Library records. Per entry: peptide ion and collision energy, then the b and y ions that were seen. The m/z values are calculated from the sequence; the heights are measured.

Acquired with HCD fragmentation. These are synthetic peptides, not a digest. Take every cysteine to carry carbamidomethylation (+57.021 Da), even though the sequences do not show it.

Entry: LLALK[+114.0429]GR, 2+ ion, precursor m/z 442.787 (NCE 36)
175.119	90 (y1)
227.175	190 (b2)
232.140	70 (y2)
294.185	20 (y4^2+)
298.213	30 (b3)
386.245	20 (y6^2+)
474.278	160 (y3)
587.362	260 (y4)
658.399	999 (y5)
771.484	210 (y6)

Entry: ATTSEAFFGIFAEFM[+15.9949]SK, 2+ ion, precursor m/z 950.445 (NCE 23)
147.113	30 (y1)
173.092	10 (b2)
234.145	80 (y2)
361.172	30 (b4)
381.180	110 (y3)
490.214	100 (b5)
528.249	230 (y4)
561.251	190 (b6)
657.291	250 (y5)
708.320	220 (b7)
728.328	290 (y6)
813.879	60 (y14^2+)
855.388	240 (b8)
864.403	100 (y15^2+)
875.397	729 (y7)
912.410	110 (b9)
988.481	200 (y8)
1025.494	200 (b10)
1045.502	999 (y9)
1172.562	80 (b11)
1192.571	739 (y10)
1243.599	60 (b12)
1339.639	579 (y11)
1372.642	70 (b13)
1410.676	360 (y12)
1519.710	40 (b14)
1539.719	80 (y13)
1626.751	50 (y14)
1666.746	30 (b15)
1727.799	10 (y15)
1753.778	10 (b16)

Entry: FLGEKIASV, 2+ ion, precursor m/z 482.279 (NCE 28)
118.086	80 (y1)
205.118	120 (y2)
261.160	250 (b2)
318.181	20 (b3)
389.239	20 (y4)
408.745	30 (y8^2+)
447.224	10 (b4)
517.334	70 (y5)
575.319	10 (b5)
646.377	40 (y6)
688.403	40 (b6)
703.398	999 (y7)
759.440	80 (b7)
816.483	170 (y8)
846.472	70 (b8)

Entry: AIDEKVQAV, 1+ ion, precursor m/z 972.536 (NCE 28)
185.128	40 (b2)
300.155	140 (b3)
429.198	330 (b4)
544.345	90 (y5)
557.293	360 (b5)
656.361	999 (b6)
673.388	210 (y6)
784.420	529 (b7)
788.415	70 (y7)
855.457	509 (b8)

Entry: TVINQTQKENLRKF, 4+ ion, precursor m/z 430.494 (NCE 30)
166.086	50 (y1)
201.123	230 (b2)
294.181	30 (y2)
339.208	20 (y5^2+)
403.730	20 (y6^2+)
450.282	30 (y3)
467.777	60 (y7^2+)
469.256	110 (y11^3+)
506.951	160 (y12^3+)
531.806	20 (y8^2+)
556.309	20 (b5)
563.366	30 (y4)
582.330	230 (y9^2+)
646.359	220 (y10^2+)
703.381	999 (y11^2+)
759.923	70 (y12^2+)
806.452	100 (y6)
934.547	60 (y7)
1163.653	50 (y9)

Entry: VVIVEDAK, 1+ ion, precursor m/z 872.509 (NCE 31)
199.144	609 (b2)
218.150	420 (y2)
312.228	999 (b3)
333.177	599 (y3)
411.297	360 (b4)
462.219	529 (y4)
561.288	739 (y5)
655.366	260 (b6)
674.372	519 (y6)

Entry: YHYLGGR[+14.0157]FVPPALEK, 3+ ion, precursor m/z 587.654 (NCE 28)
147.113	130 (y1)
276.155	90 (y2)
301.130	709 (b2)
389.239	40 (y3)
464.193	160 (b3)
504.756	10 (b8^2+)
554.290	90 (b9^2+)
557.329	20 (y5)
577.277	20 (b4)
592.843	120 (y11^2+)
602.817	40 (b10^2+)
649.385	280 (y12^2+)
651.343	10 (b11^2+)
654.382	140 (y6)
686.862	80 (b12^2+)
730.917	999 (y13^2+)
743.404	30 (b13^2+)
799.446	30 (y14^2+)
1107.573	100 (b9)

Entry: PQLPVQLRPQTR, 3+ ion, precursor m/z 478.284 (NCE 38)
175.119	250 (y1)
226.119	539 (b2)
251.143	10 (y4^2+)
276.167	30 (y2)
339.203	50 (b3)
385.735	20 (y6^2+)
449.764	50 (y7^2+)
499.299	70 (y8^2+)
501.278	240 (y4)
547.825	999 (y9^2+)
604.367	599 (y10^2+)
657.379	10 (y5)
668.396	370 (y11^2+)
898.522	20 (y7)
1094.643	30 (y9)

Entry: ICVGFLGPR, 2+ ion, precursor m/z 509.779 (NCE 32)
175.119	80 (y1)
272.172	40 (y2)
274.122	490 (b2)
329.193	120 (y3)
373.190	30 (b3)
430.212	10 (b4)
442.277	110 (y4)
453.237	70 (y8^2+)
589.346	80 (y5)
646.367	779 (y6)
745.436	999 (y7)
905.466	410 (y8)

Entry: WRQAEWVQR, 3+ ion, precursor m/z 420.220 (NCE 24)
175.119	120 (y1)
201.627	80 (y3^2+)
236.127	50 (b3^2+)
271.645	70 (b4^2+)
294.666	110 (y4^2+)
303.178	639 (y2)
336.167	110 (b5^2+)
343.188	60 (b2)
402.246	999 (y3)
429.206	100 (b6^2+)
471.246	140 (b3)
478.741	10 (b7^2+)
536.786	270 (y8^2+)
542.283	300 (b4)
588.325	949 (y4)
671.326	769 (b5)
717.368	100 (y5)
857.405	230 (b6)